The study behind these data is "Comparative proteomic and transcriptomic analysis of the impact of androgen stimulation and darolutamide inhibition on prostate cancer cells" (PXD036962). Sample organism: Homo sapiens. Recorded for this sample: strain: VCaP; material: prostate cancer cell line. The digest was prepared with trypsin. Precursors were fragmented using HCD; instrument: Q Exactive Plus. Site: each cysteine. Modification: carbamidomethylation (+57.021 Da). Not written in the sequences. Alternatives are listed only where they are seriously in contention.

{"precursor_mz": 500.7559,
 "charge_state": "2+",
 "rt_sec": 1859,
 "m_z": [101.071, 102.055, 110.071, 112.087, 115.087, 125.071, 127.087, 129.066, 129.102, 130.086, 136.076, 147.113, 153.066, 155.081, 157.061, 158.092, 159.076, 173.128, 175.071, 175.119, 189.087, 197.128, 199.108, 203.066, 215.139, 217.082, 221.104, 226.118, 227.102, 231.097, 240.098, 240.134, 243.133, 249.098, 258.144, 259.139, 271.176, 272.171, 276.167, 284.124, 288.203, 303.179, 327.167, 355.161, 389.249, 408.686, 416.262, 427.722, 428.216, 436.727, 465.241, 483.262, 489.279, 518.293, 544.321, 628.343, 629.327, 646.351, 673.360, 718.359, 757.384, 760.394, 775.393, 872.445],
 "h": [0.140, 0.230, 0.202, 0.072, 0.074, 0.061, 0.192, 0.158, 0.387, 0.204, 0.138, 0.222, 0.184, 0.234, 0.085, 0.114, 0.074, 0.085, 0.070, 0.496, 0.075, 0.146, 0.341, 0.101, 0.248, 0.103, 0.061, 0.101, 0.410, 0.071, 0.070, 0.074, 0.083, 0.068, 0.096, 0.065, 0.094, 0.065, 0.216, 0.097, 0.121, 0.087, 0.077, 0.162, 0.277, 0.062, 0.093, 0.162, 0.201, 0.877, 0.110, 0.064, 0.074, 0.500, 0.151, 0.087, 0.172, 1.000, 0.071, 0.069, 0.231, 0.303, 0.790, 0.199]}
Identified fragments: 175.119 [y1]; 276.167 [y2]; 389.249 [y3]; 518.293 [y4]; 646.351 [y5]; 775.393 [y6]; 872.445 [y7]; 436.727 [y7²⁺]; 465.241 [y8²⁺]; 129.066 [b2]; 226.118 [b3]; 355.161 [b4]; 158.092 [y1-NH3]; 259.139 [y2-NH3]; 628.343 [y5-H2O]; 629.327 [y5-NH3]; 757.384 [y6-H2O]; 427.722 [y7-H2O²⁺]; 428.216 [y7-NH3²⁺]; 101.071 [a2]; 327.167 [a4]; 127.087 [GP-CO internal]; 155.081 [GP internal]; 197.128 [LT-H2O internal]; 199.108 [PE-CO internal]; 215.139 [LT internal]; 227.102 [PE internal]; 243.133 [EL internal]; 284.124 [GPE internal]; 102.055 [imm E]; 112.087 [imm R-NH3]
Leading candidate: AGPEQELTR
How sure: 99%
Mods: none
Explained intensity: 69%
Bond coverage: 8 of 8
Organism: Homo sapiens